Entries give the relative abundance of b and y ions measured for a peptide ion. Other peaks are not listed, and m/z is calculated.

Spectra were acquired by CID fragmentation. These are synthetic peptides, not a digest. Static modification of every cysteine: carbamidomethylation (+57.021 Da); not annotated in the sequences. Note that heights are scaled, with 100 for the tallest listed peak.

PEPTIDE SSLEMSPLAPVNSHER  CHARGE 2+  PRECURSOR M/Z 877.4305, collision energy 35
304.1616 | 1 (y2) / 417.1980 | 4 (b4) / 441.2205 | 2 (y3) / 455.2305 | 2 (y8(2+)) / 528.2525 | 5 (y4) / 548.2385 | 4 (b5) / 560.2989 | 7 (y10(2+)) / 603.8149 | 6 (y11(2+)) / 635.2705 | 6 (b6) / 642.2954 | 6 (y5) /
669.3351 | 5 (y12(2+)) / 725.8534 | 2 (b14(2+)) / 732.3232 | 2 (b7) / 733.8564 | 4 (y13(2+)) / 741.3638 | 2 (y6) / 790.3747 | 6 (b15(2+)) / 833.9145 | 2 (y15(2+)) / 838.4166 | 100 (y7) / 845.4073 | 12 (b8) / 909.4537 | 22 (y8) /
916.4445 | 16 (b9) / 1022.5378 | 4 (y9) / 1112.5657 | 2 (b11) / 1119.5906 | 88 (y10) / 1206.6226 | 29 (y11) / 1337.6631 | 7 (y12) / 1450.6995 | 2 (b14) / 1466.7057 | 1 (y13) / 1579.7421 | 2 (b15)

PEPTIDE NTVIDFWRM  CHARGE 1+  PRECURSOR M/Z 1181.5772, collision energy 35
492.2387 | 3 (y3) / 639.3072 | 100 (y4) / 690.3457 | 3 (b6) / 754.3341 | 4 (y5) / 876.4250 | 3 (b7) / 966.4866 | 2 (y7) / 1032.5261 | 25 (b8) / 1067.5343 | 4 (y8)

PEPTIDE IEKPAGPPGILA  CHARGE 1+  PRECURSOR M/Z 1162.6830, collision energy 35
468.2816 | 1 (b4) / 470.2973 | 5 (y5) / 539.3188 | 3 (b5) / 567.3501 | 85 (y6) / 596.3402 | 5 (b6) / 624.3715 | 28 (y7) / 693.3930 | 4 (b7) / 695.4086 | 2 (y8) / 790.4457 | 1 (b8) / 792.4614 | 100 (y9) /
847.4672 | 10 (b9) / 920.5564 | 75 (y10) / 960.5513 | 68 (b10) / 1049.5990 | 5 (y11) / 1073.6354 | 86 (b11)

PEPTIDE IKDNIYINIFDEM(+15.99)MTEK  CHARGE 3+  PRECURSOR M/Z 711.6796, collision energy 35
242.1863 | 2 (b2) / 276.1554 | 4 (y2) / 328.1431 | 1 (y5(2+)) / 357.2133 | 2 (b3) / 374.2054 | 1 (b6(2+)) / 377.2031 | 14 (y3) / 392.6644 | 1 (y6(2+)) / 430.7475 | 1 (b7(2+)) / 450.1779 | 4 (y7(2+)) / 471.2562 | 6 (b4) /
487.7689 | 15 (b8(2+)) / 508.2436 | 8 (y4) / 523.7121 | 26 (y8(2+)) / 544.3110 | 16 (b9(2+)) / 580.2542 | 16 (y9(2+)) / 584.3402 | 11 (b5) / 617.8452 | 14 (b10(2+)) / 637.2756 | 12 (y10(2+)) / 655.2789 | 19 (y5) / 675.3586 | 25 (b11(2+)) /
693.8176 | 100 (y11(2+)) / 739.8799 | 5 (b12(2+)) / 747.4036 | 12 (b6) / 775.3493 | 14 (y12(2+)) / 784.3215 | 14 (y6) / 813.3976 | 9 (b13(2+)) / 831.8913 | 5 (y13(2+)) / 860.4876 | 16 (b7) / 878.9178 | 14 (b14(2+)) / 888.9128 | 3 (y14(2+)) /
899.3485 | 40 (y7) / 929.4417 | 14 (b15(2+)) / 946.4263 | 8 (y15(2+)) / 974.5306 | 22 (b8) / 993.9630 | 12 (b16(2+)) / 1010.4738 | 3 (y16(2+)) / 1046.4169 | 59 (y8) / 1087.6146 | 15 (b9) / 1159.5010 | 5 (y9) / 1273.5439 | 3 (y10)

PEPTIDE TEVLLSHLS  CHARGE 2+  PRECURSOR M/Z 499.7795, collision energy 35
219.1339 | 22 (y2) / 231.0975 | 73 (b2) / 330.1660 | 44 (b3) / 335.2001 | 3 (y6(2+)) / 356.1928 | 16 (y3) / 384.7343 | 5 (y7(2+)) / 390.7162 | 15 (b7(2+)) / 443.2249 | 81 (y4) / 447.2582 | 30 (b8(2+)) / 449.2556 | 1 (y8(2+)) /
556.3090 | 78 (y5) / 643.3661 | 9 (b6) / 669.3930 | 65 (y6) / 768.4614 | 100 (y7) / 780.4250 | 31 (b7) / 893.5091 | 10 (b8)

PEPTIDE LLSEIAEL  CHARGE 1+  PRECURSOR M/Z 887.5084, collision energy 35
314.2074 | 4 (b3) / 443.2500 | 18 (b4) / 445.2657 | 5 (y4) / 556.3341 | 28 (b5) / 574.3083 | 3 (y5) / 627.3712 | 32 (b6) / 661.3403 | 8 (y6) / 756.4138 | 100 (b7) / 774.4244 | 2 (y7)

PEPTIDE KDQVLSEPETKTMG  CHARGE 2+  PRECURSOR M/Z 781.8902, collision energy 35
244.1292 | 9 (b2) / 308.1275 | 4 (y3) / 372.1878 | 3 (b3) / 436.2224 | 10 (y4) / 471.2562 | 10 (b4) / 490.2237 | 1 (y9(2+)) / 513.7587 | 1 (b9(2+)) / 537.2701 | 22 (y5) / 564.2826 | 1 (b10(2+)) / 584.3402 | 38 (b5) /
628.3301 | 5 (b11(2+)) / 660.3292 | 17 (y12(2+)) / 666.3127 | 4 (y6) / 671.3723 | 24 (b6) / 678.8539 | 84 (b12(2+)) / 717.8427 | 5 (y13(2+)) / 744.3741 | 78 (b13(2+)) / 763.3655 | 100 (y7) / 800.4149 | 65 (b7) / 892.4081 | 10 (y8) /
897.4677 | 3 (b8) / 979.4401 | 40 (y9) / 1026.5103 | 39 (b9) / 1092.5242 | 30 (y10) / 1127.5579 | 33 (b10) / 1191.5925 | 7 (y11) / 1255.6528 | 33 (b11) / 1319.6511 | 11 (y12) / 1356.7006 | 1 (b12) / 1434.6781 | 12 (y13)

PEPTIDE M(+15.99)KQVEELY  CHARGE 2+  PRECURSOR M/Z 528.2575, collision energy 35
182.0812 | 33 (y1) / 276.1376 | 4 (b2) / 295.1652 | 18 (y2) / 316.6573 | 1 (b5(2+)) / 381.1786 | 13 (b6(2+)) / 404.1962 | 3 (b3) / 424.2078 | 43 (y3) / 437.7206 | 100 (b7(2+)) / 503.2646 | 15 (b4) / 553.2504 | 8 (y4) /
632.3073 | 16 (b5) / 652.3188 | 3 (y5) / 761.3498 | 45 (b6) / 780.3774 | 4 (y6) / 874.4339 | 76 (b7)

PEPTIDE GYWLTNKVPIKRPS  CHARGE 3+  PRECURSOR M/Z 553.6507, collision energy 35
203.1026 | 1 (y2) / 221.0921 | 4 (b2) / 300.6950 | 3 (y5(2+)) / 349.2214 | 35 (y6(2+)) / 359.2037 | 3 (y3) / 398.7556 | 4 (y7(2+)) / 407.1714 | 18 (b3) / 432.2242 | 7 (b7(2+)) / 462.8031 | 4 (y8(2+)) / 481.7584 | 5 (b8(2+)) /
487.2987 | 21 (y4) / 520.2554 | 19 (b4) / 530.2847 | 4 (b9(2+)) / 570.3484 | 37 (y10(2+)) / 600.3828 | 9 (y5) / 621.3031 | 3 (b5) / 626.8904 | 52 (y11(2+)) / 697.4355 | 100 (y6) / 719.9301 | 95 (y12(2+)) / 728.9248 | 1 (b12(2+)) /
735.3461 | 3 (b6) / 777.4512 | 3 (b13(2+)) / 796.5040 | 6 (y7) / 863.4410 | 11 (b7) / 962.5094 | 14 (b8)

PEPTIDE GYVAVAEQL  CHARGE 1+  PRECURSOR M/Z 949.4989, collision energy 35
320.1605 | 2 (b3) / 389.2031 | 2 (y3) / 391.1976 | 7 (b4) / 460.2402 | 4 (y4) / 490.2660 | 23 (b5) / 559.3086 | 10 (y5) / 561.3031 | 27 (b6) / 630.3457 | 10 (y6) / 690.3457 | 68 (b7) / 729.4141 | 8 (y7) /
818.4043 | 100 (b8)